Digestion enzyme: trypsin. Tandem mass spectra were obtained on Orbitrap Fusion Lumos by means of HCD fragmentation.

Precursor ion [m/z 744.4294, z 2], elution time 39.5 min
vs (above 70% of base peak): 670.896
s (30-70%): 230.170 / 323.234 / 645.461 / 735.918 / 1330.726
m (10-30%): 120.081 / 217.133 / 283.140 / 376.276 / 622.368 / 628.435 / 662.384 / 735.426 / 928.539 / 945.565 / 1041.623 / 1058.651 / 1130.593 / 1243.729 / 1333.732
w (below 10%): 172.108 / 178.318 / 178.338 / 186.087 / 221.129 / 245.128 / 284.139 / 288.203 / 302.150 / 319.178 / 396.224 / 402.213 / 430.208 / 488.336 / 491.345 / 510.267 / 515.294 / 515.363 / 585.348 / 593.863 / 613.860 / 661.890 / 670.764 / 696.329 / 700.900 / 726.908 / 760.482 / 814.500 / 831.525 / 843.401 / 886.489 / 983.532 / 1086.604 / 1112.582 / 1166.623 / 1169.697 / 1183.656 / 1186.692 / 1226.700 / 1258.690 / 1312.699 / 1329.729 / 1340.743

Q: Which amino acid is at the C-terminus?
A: That is lysine (K).

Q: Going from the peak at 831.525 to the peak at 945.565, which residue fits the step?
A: Taking the difference yields 114.040, in agreement with asparagine (N), residue mass 114.043.

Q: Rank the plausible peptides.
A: FPGQLNADLRK[TMT6plex] [99%]

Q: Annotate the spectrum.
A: 670.896 -> y10^2+, 645.461 -> y3, 230.170 -> tag ion, 735.918 -> parent-NH3^2+, 376.276 -> y1, 283.140 -> internal PGQ, 1243.729 -> y9, 945.565 -> y6, 1058.651 -> y7, 928.539 -> y6-NH3, 120.081 -> immonium F, 662.384 -> y10-NH3^2+, 622.368 -> y9^2+, 735.426 -> parent-H2O^2+, 628.435 -> y3-NH3, 217.133 -> a2, 1041.623 -> y7-NH3, 430.208 -> b4, 843.401 -> b8, 1226.700 -> y9-NH3, 245.128 -> b2, 831.525 -> y5, 396.224 -> internal PGQL, 814.500 -> y5-NH3, 760.482 -> y4, 302.150 -> b3, 186.087 -> internal GQ, 1112.582 -> b10, 510.267 -> internal PGQLN, 402.213 -> a4, 585.348 -> y8-NH3^2+, 661.890 -> y10-H2O^2+, 613.860 -> y9-NH3^2+, 284.139 -> b3-H2O, 593.863 -> y8^2+

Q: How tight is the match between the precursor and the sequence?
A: Taking 744.4302 as the calculated m/z, the error equals -1.1 ppm.

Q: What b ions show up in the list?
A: b2, b3, b4, b8 and b10.